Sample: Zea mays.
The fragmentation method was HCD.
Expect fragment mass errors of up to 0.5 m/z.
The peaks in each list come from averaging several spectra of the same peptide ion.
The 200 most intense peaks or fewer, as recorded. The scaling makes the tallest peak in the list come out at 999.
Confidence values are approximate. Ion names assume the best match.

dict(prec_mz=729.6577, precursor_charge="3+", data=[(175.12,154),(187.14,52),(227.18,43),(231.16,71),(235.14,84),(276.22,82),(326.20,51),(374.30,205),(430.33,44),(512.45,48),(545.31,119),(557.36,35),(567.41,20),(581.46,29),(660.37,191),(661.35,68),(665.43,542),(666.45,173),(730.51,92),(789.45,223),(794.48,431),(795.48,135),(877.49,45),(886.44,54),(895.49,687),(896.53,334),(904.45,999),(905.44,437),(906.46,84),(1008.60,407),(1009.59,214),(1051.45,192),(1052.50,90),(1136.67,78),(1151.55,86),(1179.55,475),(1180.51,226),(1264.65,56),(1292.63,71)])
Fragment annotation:
| m/z | ion |
|---|---|
| 175.12 | y1 +R |
| 374.30 | y3 +AQ |
| 665.43 | y5 +YQ |
| 794.48 | y6 +E |
| 895.49 | y7 +T |
| 1008.60 | y8 +I |
| 1136.67 | y9 +Q |
| 430.33 | b4 |
| 545.31 | b5 +D |
| 660.37 | b6 +D |
| 789.45 | b7 +E |
| 904.45 | b8 +D |
| 1051.45 | b9 +F |
| 1179.55 | b10 +Q |
| 1292.63 | b11 +I |
| 877.49 | y7-H2O |
| 227.18 | b2-NH3 |
| 886.44 | b8-H2O |
| 581.46 | b10-H2O++ |
| 1151.55 | a10 |
| 1264.65 | a11 |
| 661.35 | b6 isotope |
| 666.45 | y5 isotope |
| 795.48 | y6 isotope |
| 896.53 | y7 isotope |
| 905.44 | b8 isotope |
| 1009.59 | y8 isotope |
| 1052.50 | b9 isotope |
| 1180.51 | b10 isotope |
Proposed sequence: SRGEDDEDFQITEYQAQR
Confidence: very strong, 99%
Other candidates: none close
Bonds covered: 12 of 17
Order not shown by the fragments: S1-E4, Y14-Q15, A16-Q17